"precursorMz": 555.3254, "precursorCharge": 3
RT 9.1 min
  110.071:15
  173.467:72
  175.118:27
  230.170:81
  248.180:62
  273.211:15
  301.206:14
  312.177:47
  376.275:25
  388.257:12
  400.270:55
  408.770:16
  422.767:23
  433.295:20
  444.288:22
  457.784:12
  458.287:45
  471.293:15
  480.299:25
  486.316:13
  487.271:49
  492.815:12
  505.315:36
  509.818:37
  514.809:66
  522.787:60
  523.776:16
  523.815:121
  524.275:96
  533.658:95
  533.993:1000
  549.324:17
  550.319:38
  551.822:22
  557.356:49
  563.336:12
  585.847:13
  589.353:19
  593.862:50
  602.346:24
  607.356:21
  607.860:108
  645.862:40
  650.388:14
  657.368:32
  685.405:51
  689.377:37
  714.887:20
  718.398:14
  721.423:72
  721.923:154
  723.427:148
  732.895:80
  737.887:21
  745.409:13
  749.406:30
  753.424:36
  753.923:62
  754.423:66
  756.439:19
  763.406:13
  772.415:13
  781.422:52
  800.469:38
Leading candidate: (+229.16)-AADK(+229.16)APM(+15.99)EK(+229.16)
ID confidence: 90%
Alternative assignments: none in contention
Mods: a TMT 6/10/11-plex tag on the N-terminus, a TMT 6/10/11-plex tag on K4, oxidation on M7 and a TMT 6/10/11-plex tag on K9 | Formula: C64[13C]12H129N14[15N]3O21S | Share of listed intensity explained: 41% | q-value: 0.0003 | Protein match: Dolichyl-diphosphooligosaccharide--protein glycosyltransferase subunit 4 (CTHT_0005630, G0RY69) | Protein's organism: Chaetomium thermophilum | Precursor neutral mass: 1662.954 Da | Order taken from the database: A2-D3, P6-M7
Peaks accounted for: 376.275 (y1), 505.315 (y2), 749.406 (y4), 589.353 (y6^2+), 301.206 (b1), 487.271 (b3), 422.767 (b4^2+), 458.287 (b5^2+), 685.405 (y4-CH4SO), 756.439 (y5-CH4SO), 557.356 (y6-CH4SO^2+), 273.211 (a1), 533.993 (precursor-CH4SO^3+), 549.324 (precursor-H2O^3+), 230.170 (tag ion)

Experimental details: The sample derives from Thermochaetoides thermophila. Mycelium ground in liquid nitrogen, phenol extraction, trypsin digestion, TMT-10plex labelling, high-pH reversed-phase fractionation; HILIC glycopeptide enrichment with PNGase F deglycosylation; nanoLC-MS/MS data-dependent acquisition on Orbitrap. Recorded for this sample: strain: CGMCC 3.17990; material: mycelium; medium: CCM medium; time: 3 days growth; temperature: 30, 50 and 55 °C mixed in one TMT set; fraction: 1. The proteins were cleaved with trypsin. Setup: Q Exactive Plus, HCD.